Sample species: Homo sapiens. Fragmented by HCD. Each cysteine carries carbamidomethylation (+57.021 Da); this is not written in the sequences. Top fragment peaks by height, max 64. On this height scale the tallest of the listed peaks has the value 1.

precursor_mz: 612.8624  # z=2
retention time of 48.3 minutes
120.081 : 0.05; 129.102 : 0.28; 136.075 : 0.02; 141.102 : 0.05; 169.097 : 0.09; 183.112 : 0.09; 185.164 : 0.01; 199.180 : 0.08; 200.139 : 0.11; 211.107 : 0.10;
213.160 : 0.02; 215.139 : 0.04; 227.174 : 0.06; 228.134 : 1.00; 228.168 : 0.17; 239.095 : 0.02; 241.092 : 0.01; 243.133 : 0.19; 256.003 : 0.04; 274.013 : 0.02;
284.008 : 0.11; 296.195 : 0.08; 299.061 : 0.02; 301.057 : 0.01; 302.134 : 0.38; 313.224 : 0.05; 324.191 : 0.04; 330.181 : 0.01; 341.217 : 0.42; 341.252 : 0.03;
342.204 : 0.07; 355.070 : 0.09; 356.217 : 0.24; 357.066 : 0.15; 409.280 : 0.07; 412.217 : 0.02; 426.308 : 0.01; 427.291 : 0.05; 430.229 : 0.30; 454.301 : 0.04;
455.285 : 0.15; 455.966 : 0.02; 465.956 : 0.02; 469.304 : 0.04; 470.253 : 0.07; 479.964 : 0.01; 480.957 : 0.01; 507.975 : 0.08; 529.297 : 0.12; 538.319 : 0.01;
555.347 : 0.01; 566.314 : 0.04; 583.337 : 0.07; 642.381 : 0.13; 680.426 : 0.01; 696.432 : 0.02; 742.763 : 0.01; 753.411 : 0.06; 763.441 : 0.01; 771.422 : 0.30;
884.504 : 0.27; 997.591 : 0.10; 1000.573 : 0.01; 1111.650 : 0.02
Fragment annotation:
* 302.134 = y3 +PAD
* 430.229 = y4 +K
* 529.297 = y5 +V
* 642.381 = y6 +I
* 771.422 = y7 +E
* 884.504 = y8 +L
* 997.591 = y9 +I
* 228.134 = b2 +LN
* 341.217 = b3 +I
* 454.301 = b4 +L
* 696.432 = b6 +EI
* 412.217 = y4-H2O
* 753.411 = y7-H2O
* 211.107 = b2-NH3
* 324.191 = b3-NH3
* 566.314 = b5-NH3
* 200.139 = a2
* 313.224 = a3
* 426.308 = a4
* 141.102 = int PA-CO
* 169.097 = int PA
* 185.164 = int IV-CO
* 199.180 = int IL-CO
* 213.160 = int IV
* 215.139 = int LE-CO
* 227.174 = int IL
* 228.168 = int VK
* 243.133 = int LE
* 341.252 = int IVK
* 342.204 = int EIV
* 356.217 = int ILE
* 455.285 = int LEIV
* 469.304 = int ILEI
Best match: LNILEIVKPAD (confidence 99%)
Mods: none; Theoretical neutral mass: 1223.7125 Da; Precursor mass error: -1.9 ppm; From protein: GA-binding protein alpha chain (GABPA, Q06546); Organism: Homo sapiens; Precursor neutral mass: 1223.710 Da